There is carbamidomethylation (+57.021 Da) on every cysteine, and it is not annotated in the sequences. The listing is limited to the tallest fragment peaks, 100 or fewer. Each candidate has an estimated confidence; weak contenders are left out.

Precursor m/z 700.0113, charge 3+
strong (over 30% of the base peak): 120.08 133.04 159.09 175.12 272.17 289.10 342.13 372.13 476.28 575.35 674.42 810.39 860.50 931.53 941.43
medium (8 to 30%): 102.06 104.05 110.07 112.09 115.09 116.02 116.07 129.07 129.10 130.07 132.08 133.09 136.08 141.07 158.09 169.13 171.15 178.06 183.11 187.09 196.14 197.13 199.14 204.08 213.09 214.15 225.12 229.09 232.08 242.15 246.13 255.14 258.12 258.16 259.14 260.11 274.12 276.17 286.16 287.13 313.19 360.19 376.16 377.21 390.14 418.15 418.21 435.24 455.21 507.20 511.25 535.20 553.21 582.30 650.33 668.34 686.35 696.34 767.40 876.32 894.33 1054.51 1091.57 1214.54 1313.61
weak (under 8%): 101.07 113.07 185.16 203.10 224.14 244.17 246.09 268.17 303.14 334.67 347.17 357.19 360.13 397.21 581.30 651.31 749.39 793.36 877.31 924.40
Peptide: QLATGGASVVCLMNNFYPR
Assignment confidence: 99%
Mods: only the fixed ones | Molecular formula: C91H144N26O27S2 | Calculated mass: 2097.0136 Da | Explained intensity: 40% | Order not fixed by the main ion series: Q1-L2, T4-S8
Peak annotations: 101.07: a1; 104.05: immonium M; 112.09: immonium R-NH3; 120.08: immonium F; 133.04: immonium C(cam); 136.08: immonium Y; 158.09: y1-NH3; 175.12: y1; 214.15: a2; 224.14: b2-H2O; 225.12: b2-NH3; 242.15: b2; 255.14: y2-NH3; 272.17: y2; 287.13: ATGG internal; 313.19: b3; 360.13: MNN internal; 376.16: NNF internal; 397.21: b4-NH3; 418.21: y3-NH3; 435.24: y3; 507.20: MNNF internal; 511.25: b6-NH3; 581.30: b7-H2O; 582.30: y4; 668.34: b8-H2O; 686.35: b8; 696.34: y5; 767.40: b9-H2O; 793.36: y6-NH3; 810.39: y6; 924.40: y7-NH3; 941.43: y7; 1054.51: y8; 1214.54: y9; 1313.61: y10

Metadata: The sample analysed here came from Rattus norvegicus. The digest was prepared with trypsin.